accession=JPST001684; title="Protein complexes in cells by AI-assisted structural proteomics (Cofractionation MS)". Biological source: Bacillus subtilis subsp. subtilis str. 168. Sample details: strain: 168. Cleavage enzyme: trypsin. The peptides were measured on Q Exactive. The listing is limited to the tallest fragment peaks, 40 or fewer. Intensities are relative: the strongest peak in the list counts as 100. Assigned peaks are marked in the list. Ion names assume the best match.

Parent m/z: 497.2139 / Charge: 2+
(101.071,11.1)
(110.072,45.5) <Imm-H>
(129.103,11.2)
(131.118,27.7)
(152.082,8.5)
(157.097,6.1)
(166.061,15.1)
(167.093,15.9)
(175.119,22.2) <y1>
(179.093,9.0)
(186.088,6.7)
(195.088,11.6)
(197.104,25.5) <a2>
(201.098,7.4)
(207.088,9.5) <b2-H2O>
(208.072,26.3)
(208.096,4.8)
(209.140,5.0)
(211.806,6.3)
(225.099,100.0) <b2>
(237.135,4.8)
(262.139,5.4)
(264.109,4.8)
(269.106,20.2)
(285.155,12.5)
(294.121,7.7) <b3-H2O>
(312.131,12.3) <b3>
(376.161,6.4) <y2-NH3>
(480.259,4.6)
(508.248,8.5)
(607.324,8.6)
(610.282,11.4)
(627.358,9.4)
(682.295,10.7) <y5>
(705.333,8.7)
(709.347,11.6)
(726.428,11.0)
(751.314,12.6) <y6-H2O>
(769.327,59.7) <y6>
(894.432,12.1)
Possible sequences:
#1 SHSMTGW[Dioxidation]R, 35%
#2 another sequence or form, 65%
Neutral mass: 992.413 Da